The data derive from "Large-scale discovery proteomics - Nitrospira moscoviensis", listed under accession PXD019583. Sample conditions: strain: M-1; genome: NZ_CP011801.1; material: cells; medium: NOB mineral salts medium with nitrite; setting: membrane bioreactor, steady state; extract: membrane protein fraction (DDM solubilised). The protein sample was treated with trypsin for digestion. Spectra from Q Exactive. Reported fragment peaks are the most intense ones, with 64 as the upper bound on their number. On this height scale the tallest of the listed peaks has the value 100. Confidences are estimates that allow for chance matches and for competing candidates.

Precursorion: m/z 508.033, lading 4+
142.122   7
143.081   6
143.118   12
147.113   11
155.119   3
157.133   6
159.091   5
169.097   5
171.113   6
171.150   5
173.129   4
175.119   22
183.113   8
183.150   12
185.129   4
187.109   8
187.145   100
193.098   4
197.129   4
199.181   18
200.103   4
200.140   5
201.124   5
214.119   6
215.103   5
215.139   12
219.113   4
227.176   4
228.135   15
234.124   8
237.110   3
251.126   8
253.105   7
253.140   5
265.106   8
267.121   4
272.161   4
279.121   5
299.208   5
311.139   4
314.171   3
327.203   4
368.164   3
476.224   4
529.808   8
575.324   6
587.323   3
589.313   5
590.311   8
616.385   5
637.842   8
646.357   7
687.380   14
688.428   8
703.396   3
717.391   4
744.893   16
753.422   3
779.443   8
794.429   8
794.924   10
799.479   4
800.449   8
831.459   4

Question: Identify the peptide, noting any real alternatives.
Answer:
1. TIGAVVDVTDLKQAEASRR, probability 99%

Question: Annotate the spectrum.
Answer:
  187.145 a2
  175.119 y1
  744.893 y13++
  228.135 internal-GAV
  687.380 y12++
  215.139 b2
  794.924 y14++ iso1
  794.429 y14++
  529.808 y9++
  637.842 y11++
  327.203 internal-GAVV
  272.161 b3
  197.129 b2-H2O
  314.171 internal-VVD
  587.323 y10++

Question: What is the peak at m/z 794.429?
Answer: That peak, m/z 794.429, is y14++: the last 14 residues (VDVTDLKQAEASRR), charge 2+.